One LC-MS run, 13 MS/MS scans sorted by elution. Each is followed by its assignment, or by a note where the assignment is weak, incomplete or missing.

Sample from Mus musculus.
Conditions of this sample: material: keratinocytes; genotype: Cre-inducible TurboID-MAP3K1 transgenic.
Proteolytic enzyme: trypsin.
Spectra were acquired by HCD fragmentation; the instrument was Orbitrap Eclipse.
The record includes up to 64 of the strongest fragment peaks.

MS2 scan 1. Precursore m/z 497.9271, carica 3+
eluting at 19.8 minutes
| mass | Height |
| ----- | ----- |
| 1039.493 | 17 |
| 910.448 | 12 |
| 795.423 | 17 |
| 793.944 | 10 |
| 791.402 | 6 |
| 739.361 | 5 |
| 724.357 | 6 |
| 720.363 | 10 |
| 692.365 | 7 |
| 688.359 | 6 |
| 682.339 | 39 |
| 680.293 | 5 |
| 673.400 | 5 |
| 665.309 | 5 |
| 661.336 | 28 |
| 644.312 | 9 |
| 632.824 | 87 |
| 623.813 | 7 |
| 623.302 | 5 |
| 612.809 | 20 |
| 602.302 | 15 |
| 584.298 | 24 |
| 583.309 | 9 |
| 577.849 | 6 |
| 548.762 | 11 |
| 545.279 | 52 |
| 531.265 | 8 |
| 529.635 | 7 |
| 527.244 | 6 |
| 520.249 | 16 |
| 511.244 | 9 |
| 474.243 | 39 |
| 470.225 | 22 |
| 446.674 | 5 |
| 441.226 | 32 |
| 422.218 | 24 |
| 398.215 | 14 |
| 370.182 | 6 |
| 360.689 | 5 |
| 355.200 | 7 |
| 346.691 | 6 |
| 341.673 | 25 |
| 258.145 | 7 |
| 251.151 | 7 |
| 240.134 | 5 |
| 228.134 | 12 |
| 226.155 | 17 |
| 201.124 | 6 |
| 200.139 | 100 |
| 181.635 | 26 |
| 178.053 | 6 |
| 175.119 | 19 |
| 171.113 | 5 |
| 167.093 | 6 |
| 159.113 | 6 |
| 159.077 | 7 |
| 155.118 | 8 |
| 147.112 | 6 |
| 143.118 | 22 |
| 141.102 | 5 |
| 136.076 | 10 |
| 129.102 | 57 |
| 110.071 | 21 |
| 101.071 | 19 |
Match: (+57.02)-AVPKEDIHAGGGGAR (0.60) / AVPK(+57.02)EDIHAGGGGAR (0.05)
The peaks do not settle the modification site.
What each peak is under the best match:
101.071	a1
110.071	imm(H)
175.119	y1
200.139	a2
226.155	int(PK)
228.134	b2
240.134	int(KE-H2O)
251.151	int(IH)
258.145	int(KE)
341.673	y8++
355.200	int(PKE)
398.215	y9++
422.218	y13+++
470.225	int(PKED)
474.243	y6
511.244	y11-H2O++
520.249	y11++
545.279	y7
583.309	int(PKEDI)
584.298	y12++
623.813	b13++
632.824	y13++
665.309	y8-NH3
682.339	y8
795.423	y9
910.448	y10
1039.493	y11

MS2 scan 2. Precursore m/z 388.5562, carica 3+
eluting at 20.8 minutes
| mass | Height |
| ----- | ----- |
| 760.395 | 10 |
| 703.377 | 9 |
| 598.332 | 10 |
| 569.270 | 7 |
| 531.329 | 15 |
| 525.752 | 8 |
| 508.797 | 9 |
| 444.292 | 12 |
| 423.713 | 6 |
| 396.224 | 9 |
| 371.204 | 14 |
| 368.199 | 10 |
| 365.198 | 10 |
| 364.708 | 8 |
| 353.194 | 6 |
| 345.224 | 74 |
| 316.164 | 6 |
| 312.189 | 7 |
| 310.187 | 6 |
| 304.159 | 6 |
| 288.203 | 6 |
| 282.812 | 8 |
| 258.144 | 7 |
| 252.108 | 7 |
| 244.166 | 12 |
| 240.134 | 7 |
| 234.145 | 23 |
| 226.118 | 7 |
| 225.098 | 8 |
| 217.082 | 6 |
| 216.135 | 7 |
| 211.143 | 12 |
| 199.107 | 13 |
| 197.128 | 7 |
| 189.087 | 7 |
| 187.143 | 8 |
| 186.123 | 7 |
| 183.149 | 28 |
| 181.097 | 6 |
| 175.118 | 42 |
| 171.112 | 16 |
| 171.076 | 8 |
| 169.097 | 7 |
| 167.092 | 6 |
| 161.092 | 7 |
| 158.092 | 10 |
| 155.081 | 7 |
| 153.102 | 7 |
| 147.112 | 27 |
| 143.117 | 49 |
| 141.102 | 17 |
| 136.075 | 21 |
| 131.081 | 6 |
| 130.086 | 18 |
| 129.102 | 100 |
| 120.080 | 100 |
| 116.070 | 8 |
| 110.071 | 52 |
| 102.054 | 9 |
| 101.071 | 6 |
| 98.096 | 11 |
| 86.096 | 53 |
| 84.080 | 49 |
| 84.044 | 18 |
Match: FKKGD(+57.02)SVGLR (0.60) / FK(+57.02)KGDSVGLR (0.05) / (+57.02)-FKKGDSVGLR (0.05)
The peaks do not settle the modification site.
What each peak is under the best match:
84.080	imm(K-NH3)
86.096	imm(L/I)
120.080	imm(F)
158.092	y1-NH3
175.118	y1
288.203	y2
345.224	y3
444.292	y4
508.797	y9++
531.329	y5
703.377	y6
760.395	y7

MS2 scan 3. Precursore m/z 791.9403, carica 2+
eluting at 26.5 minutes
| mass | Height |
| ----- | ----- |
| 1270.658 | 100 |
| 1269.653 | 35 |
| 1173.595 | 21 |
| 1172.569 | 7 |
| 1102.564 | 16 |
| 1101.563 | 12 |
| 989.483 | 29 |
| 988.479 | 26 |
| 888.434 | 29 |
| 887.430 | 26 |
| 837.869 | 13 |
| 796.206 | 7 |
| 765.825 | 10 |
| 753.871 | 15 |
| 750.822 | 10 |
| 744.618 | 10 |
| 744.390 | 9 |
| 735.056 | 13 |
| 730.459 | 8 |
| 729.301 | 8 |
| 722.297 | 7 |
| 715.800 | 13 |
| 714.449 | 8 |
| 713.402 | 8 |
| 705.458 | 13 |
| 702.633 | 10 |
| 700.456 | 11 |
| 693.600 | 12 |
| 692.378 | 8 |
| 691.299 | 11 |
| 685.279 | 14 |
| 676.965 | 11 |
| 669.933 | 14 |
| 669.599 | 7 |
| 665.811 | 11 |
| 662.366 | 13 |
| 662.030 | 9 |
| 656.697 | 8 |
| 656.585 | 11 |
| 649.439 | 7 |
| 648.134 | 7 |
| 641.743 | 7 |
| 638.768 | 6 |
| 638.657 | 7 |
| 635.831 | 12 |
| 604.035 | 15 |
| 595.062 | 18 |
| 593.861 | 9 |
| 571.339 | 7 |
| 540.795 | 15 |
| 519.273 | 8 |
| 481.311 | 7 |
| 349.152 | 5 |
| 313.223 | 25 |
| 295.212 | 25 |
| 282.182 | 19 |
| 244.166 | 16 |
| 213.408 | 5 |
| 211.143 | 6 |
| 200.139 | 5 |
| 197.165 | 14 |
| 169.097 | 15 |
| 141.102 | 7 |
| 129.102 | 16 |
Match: KALPALTGSGTQAPNR as its M+1 isotope (0.90)
What each peak is:
200.139	b2
295.212	b3-H2O
313.223	b3
481.311	b5
887.430	y9
888.434	y9 isotope
988.479	y10
989.483	y10 isotope
1101.563	y11
1102.564	y11 isotope
1269.653	y13
1270.658	y13 isotope

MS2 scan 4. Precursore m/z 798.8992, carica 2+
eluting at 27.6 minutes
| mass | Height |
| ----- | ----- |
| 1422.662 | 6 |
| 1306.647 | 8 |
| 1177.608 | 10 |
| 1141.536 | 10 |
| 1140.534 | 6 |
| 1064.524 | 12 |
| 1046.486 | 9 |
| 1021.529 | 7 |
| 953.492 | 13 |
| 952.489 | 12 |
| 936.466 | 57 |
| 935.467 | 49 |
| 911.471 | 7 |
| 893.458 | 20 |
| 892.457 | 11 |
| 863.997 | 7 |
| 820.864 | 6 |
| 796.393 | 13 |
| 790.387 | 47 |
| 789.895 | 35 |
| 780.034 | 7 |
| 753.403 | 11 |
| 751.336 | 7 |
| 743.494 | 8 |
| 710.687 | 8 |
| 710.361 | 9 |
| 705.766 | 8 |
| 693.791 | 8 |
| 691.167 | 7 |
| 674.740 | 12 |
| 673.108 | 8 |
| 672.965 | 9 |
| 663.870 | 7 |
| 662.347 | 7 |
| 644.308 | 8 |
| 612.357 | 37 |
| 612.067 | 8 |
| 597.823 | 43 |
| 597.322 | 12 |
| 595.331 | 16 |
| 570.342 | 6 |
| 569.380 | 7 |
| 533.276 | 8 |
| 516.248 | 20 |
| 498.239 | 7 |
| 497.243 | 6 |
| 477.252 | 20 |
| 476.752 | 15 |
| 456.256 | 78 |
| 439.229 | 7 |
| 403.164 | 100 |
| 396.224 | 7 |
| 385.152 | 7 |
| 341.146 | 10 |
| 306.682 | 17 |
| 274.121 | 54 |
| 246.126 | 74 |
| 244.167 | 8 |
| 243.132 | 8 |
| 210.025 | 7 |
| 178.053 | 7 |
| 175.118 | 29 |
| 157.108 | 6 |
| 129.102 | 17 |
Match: C(+57.02)LELQPQ(+0.98)DRPPSR (0.45) / C(+57.02)LELQ(+0.98)PQDRPPSR (0.25) / C(+57.02)LELQPQDRPPSR as its M+1 isotope (0.20)
The 1 Da shift has two readings: isotope or deamidation.
What each peak is under the best match:
157.108	y1-H2O
175.118	y1
243.132	int(LE)
246.126	a2
274.121	b2
385.152	b3-H2O
403.164	b3
439.229	y4-NH3
456.256	y4
477.252	y8++
498.239	b4-H2O
516.248	b4
595.331	y5-NH3
597.823	y10++
612.357	y5
644.308	b5
662.347	y11++
710.361	y6-NH3
789.895	prec-H2O++
790.387	prec-NH3++
935.467	y8-H2O
936.466	y8-NH3
953.492	y8
1064.524	y9-NH3
1141.536	b9
1177.608	y10-NH3
1306.647	y11-NH3
1422.662	b12

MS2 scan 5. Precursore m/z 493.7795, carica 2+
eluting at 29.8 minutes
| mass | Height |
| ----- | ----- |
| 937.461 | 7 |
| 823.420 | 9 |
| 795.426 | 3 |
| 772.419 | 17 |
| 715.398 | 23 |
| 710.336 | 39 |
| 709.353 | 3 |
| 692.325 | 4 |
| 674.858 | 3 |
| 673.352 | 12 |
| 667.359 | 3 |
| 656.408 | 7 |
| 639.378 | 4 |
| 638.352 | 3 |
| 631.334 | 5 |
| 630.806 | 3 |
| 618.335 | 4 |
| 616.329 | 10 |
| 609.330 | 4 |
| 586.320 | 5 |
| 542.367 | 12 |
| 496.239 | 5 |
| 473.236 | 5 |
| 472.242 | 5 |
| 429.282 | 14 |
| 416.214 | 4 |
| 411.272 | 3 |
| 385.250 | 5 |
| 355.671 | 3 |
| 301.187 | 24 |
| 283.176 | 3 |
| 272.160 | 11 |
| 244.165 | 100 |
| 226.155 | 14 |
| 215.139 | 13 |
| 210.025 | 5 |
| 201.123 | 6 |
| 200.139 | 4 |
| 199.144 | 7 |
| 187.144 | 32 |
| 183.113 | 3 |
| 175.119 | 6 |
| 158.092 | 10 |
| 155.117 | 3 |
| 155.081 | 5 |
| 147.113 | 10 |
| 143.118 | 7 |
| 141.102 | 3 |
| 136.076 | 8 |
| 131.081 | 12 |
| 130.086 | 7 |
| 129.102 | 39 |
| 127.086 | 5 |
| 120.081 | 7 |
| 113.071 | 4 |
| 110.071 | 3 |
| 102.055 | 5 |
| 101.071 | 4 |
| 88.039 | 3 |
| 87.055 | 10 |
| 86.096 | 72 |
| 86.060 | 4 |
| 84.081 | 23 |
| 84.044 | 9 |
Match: not identified

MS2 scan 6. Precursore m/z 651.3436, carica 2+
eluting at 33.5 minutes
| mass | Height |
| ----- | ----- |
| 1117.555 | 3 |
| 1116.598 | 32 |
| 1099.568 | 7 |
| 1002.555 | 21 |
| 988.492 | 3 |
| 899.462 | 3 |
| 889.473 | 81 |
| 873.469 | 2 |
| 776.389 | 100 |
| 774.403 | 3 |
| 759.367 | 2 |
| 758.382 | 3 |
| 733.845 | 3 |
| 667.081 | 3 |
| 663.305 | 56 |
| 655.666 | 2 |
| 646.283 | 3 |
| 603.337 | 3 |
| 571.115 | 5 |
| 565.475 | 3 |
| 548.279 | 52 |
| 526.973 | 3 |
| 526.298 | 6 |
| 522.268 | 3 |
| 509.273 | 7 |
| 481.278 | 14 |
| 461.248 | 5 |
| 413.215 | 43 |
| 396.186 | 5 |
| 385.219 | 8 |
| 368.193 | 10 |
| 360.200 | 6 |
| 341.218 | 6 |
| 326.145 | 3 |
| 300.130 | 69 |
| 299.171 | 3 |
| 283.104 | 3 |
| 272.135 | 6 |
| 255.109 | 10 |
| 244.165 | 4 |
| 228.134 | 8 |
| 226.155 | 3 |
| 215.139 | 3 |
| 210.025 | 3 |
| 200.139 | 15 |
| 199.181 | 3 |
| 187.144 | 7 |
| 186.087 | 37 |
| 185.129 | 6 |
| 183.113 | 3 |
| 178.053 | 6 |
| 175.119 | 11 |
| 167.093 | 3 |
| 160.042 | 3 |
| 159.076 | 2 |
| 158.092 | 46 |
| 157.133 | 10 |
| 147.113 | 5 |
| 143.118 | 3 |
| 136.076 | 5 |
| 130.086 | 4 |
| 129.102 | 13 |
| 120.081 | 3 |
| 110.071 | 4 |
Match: (+57.02)-GANLLIDSTGQR (0.65)
What each peak is:
158.092	a2
159.076	int(TG)
175.119	y1
186.087	b2
200.139	int(NL-CO)
228.134	int(NL)
272.135	a3
283.104	b3-NH3
299.171	int(ANL)
300.130	b3
341.218	int(NLL)
360.200	y3
385.219	a4
396.186	b4-NH3
413.215	b4
461.248	y4
509.273	b5-NH3
526.298	b5
548.279	y5
646.283	y6-NH3
663.305	y6
758.382	y7-H2O
759.367	y7-NH3
776.389	y7
889.473	y8
1002.555	y9
1099.568	y10-NH3
1116.598	y10

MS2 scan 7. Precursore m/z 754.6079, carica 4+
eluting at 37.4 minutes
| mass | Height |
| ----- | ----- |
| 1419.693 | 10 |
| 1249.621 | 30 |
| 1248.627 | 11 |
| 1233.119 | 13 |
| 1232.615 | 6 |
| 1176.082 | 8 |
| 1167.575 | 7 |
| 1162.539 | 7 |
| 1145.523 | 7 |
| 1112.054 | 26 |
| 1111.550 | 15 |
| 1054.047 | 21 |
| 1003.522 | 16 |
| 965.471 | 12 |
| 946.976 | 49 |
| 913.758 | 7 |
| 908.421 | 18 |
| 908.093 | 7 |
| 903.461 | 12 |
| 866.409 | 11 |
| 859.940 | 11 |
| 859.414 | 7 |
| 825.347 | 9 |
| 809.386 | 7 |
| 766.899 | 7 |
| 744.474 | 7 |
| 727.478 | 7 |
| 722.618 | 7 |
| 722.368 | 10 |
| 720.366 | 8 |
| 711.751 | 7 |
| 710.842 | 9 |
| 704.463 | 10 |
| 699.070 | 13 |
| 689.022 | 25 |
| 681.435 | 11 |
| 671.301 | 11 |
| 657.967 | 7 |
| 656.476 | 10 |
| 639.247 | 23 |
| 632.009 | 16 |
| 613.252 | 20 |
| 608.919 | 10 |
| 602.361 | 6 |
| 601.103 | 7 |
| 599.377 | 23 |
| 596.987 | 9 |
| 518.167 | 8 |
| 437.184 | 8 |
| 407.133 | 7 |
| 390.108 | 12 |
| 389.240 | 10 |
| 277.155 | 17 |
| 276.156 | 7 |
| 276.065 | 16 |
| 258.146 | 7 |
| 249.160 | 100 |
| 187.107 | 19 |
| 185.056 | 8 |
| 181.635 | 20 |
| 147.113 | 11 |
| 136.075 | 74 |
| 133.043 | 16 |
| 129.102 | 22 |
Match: YIC(+57.02)DNQDTISSK(+58.01)LKEC(+57.02)C(+57.02)DKPLLEK (0.70)
What each peak is:
129.102	y1-H2O
133.043	imm(C(cam))
136.075	imm(Y)
147.113	y1
249.160	a2
258.146	y2-H2O
276.065	int(C(+57.02)D)
276.156	y2
277.155	b2
389.240	y3
390.108	int(C(+57.02)DN)
437.184	b3
518.167	int(C(+57.02)DNQ)
599.377	y5
727.478	y6
766.899	y12++
859.940	y13++
903.461	y14++
913.758	y22+++
946.976	y15++
1003.522	y16++
1054.047	y17++
1111.550	y18++
1112.054	y18++ isotope
1145.523	y9-NH3
1162.539	y9
1232.615	y20++
1233.119	y20++ isotope
1419.693	y11

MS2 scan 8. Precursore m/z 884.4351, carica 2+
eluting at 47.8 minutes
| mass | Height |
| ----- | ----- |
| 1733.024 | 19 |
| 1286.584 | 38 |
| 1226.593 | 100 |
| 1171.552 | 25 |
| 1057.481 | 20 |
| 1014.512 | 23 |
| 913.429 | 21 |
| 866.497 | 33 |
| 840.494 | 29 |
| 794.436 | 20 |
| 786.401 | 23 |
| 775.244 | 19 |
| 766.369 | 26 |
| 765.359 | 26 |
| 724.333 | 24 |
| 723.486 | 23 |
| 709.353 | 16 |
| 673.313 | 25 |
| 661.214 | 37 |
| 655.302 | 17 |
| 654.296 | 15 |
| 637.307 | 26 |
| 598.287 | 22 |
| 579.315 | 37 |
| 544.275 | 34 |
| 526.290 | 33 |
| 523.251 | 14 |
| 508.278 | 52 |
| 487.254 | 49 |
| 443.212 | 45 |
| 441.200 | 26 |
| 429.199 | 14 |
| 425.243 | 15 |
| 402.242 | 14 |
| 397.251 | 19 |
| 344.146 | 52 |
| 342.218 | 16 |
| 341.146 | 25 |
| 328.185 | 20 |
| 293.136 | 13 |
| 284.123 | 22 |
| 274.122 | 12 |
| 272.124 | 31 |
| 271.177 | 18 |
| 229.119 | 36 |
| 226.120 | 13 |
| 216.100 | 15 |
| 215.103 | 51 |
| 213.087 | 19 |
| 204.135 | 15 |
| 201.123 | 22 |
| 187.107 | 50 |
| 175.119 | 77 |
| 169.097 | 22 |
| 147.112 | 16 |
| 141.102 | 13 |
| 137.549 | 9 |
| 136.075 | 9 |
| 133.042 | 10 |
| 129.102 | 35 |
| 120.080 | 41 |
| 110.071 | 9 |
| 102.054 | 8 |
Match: VDIDVPDLDIEGPE(+57.02)GK (0.70)
What each peak is:
129.102	y1-H2O
147.112	y1
187.107	a2
204.135	y2
215.103	b2
284.123	int(EGP)
328.185	b3
341.146	int(GPE(+57.02))
344.146	int(DID)
425.243	int(IDVP)
441.200	int(PDLD)
443.212	b4
487.254	y4
544.275	y5
655.302	y6-H2O
673.313	y6
786.401	y7
1014.512	y9
1226.593	y11

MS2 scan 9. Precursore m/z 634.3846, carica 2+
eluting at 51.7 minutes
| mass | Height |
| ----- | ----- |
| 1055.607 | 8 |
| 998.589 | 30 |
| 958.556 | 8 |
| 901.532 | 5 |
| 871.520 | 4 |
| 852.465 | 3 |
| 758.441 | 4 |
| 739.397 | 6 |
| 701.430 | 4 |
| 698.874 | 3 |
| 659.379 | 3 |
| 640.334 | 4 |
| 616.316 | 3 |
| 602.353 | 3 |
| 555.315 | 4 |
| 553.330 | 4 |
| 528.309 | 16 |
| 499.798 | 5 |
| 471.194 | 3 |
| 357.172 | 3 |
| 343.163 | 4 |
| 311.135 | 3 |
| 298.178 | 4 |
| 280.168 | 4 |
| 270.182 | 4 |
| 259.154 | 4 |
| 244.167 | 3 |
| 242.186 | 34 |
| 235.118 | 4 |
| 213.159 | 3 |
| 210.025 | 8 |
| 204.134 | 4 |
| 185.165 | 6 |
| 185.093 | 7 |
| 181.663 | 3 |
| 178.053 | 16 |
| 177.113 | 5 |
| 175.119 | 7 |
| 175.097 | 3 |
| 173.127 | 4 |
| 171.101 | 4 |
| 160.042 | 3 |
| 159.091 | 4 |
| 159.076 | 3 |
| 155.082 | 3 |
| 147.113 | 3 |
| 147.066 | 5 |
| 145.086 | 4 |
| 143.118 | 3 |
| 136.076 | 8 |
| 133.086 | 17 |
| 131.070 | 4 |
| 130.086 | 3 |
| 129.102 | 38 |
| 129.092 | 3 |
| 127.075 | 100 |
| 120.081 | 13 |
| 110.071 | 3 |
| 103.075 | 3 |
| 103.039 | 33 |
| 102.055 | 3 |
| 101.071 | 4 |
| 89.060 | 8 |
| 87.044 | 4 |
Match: VLPSIVNE(+57.02)VLK (0.30) / (+57.02)-VLPSIVNEVLK (0.05)
The peaks do not settle the modification site.
What each peak is under the best match:
129.102	y1-H2O
130.086	y1-NH3
147.113	y1
185.165	a2
213.159	b2
242.186	y2-H2O
528.309	y9++
659.379	y5
758.441	y6
871.520	y7
958.556	y8
1055.607	y9

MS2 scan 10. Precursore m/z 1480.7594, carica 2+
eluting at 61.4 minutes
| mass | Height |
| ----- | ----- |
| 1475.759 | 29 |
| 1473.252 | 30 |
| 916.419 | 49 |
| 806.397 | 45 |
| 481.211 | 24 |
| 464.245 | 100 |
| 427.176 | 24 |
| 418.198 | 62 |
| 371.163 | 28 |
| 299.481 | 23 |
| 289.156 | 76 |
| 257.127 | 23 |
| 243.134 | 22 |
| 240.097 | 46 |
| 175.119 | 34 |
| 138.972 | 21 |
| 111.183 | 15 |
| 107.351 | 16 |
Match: (+27.99)-FLEQQNQVLQTKWELLQQVDTSTR (0.40)
What each peak is:
175.119	y1
243.134	int(LE)
257.127	int(QQ)
289.156	b2
418.198	b3
464.245	y4
806.397	y7
916.419	b7
1475.759	y12

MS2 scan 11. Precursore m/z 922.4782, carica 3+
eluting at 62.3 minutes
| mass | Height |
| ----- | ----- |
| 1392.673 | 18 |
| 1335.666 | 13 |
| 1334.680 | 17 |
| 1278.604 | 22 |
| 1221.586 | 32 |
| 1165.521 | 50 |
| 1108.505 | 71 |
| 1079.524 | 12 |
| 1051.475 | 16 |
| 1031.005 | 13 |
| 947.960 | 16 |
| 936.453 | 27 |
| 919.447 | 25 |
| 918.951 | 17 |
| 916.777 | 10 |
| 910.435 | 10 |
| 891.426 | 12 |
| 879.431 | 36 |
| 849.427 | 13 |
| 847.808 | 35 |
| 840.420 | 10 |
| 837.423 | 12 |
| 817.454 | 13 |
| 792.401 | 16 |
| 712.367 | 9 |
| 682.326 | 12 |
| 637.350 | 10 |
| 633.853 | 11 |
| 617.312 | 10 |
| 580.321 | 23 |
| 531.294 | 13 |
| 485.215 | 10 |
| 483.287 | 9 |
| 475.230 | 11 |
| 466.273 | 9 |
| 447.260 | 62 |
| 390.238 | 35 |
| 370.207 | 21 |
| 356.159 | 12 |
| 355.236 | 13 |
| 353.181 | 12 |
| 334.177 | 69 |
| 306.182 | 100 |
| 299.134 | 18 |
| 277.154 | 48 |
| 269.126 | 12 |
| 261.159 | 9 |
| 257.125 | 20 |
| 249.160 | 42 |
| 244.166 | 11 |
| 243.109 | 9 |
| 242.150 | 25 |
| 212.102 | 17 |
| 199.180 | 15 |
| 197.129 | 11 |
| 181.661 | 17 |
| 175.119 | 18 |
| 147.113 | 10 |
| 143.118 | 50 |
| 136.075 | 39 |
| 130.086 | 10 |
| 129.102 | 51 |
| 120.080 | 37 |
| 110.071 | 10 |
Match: (+57.02)-LYLLQQIGPNSFLIGGDSPDNKYR (0.60) / LYLLQQIGPNSFLIGGD(+57.02)SPDNKYR (0.10)
The peaks do not settle the modification site.
What each peak is under the best match:
120.080	imm(F)
136.075	imm(Y)
143.118	a1
175.119	y1
212.102	int(PN)
242.150	int(LQ)
249.160	int(YL-CO)
257.125	int(QQ)
261.159	int(FL)
269.126	int(GPN)
277.154	int(YL)
299.134	int(PNS)
306.182	a2
334.177	b2
355.236	int(LLQ)
356.159	int(GPNS)
370.207	int(LQQ)
390.238	int(YLL)
447.260	b3
466.273	y3
580.321	y4
792.401	y6
879.431	y7
910.435	y17-NH3++
918.951	y17++
919.447	y17++ isotope
1031.005	y19-NH3++
1051.475	y9
1108.505	y10
1221.586	y11
1334.680	y12

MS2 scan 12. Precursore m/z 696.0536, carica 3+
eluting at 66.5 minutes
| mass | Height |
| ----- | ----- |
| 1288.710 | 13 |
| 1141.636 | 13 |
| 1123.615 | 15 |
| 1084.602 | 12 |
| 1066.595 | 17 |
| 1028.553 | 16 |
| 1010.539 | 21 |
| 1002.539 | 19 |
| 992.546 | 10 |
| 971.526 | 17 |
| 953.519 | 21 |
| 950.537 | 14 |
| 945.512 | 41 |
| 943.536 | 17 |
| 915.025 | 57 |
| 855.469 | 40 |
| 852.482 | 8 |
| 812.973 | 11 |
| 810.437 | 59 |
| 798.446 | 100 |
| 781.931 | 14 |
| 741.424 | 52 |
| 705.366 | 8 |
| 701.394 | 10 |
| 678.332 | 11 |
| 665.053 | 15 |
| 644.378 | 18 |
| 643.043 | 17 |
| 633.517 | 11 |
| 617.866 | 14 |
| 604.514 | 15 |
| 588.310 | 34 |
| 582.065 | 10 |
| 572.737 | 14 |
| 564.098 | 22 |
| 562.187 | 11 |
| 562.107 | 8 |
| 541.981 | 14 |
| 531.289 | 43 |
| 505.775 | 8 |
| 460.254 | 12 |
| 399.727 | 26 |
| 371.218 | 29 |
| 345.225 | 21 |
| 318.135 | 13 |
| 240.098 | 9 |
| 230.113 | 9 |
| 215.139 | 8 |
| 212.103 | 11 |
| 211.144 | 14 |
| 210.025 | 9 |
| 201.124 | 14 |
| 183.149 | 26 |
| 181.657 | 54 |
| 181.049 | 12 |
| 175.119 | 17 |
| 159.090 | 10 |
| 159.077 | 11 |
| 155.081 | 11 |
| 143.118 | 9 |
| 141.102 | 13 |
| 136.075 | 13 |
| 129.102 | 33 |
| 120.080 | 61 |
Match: E(+57.02)AGFLRPVTIFGPIADVAR (0.45) / (+57.02)-EAGFLRPVTIFGPIADVAR (0.15)
The peaks do not settle the modification site.
What each peak is under the best match:
120.080	imm(F)
155.081	int(GP)
159.077	a1
175.119	y1
183.149	int(PI-CO)
201.124	int(VT)
211.144	int(PI)
215.139	int(TI)
230.113	a2
240.098	b2-H2O
345.225	y3
371.218	y7++
399.727	y8++
460.254	y4
505.775	b9-H2O++
531.289	y5
644.378	y6
741.424	y7
798.446	y8
810.437	b7-H2O
812.973	y15++
915.025	y17++
945.512	y9
950.537	y18++
1010.539	b9-H2O
1028.553	b9
1123.615	b10-H2O
1141.636	b10
1288.710	b11

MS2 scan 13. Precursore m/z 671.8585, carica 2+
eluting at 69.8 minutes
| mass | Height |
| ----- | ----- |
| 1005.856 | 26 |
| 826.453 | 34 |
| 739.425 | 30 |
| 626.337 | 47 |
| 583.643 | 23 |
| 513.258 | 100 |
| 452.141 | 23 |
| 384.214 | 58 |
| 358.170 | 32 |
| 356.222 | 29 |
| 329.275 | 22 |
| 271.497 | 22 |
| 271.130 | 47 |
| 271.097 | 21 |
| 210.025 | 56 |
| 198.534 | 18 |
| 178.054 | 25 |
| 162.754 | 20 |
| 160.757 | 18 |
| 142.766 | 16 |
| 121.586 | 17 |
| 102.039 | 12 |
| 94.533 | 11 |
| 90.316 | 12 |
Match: (+27.99)-ELIEIISGAAALD (0.90)
What each peak is:
271.130	b2
356.222	a3
384.214	b3
513.258	b4
626.337	b5
739.425	b6
826.453	b7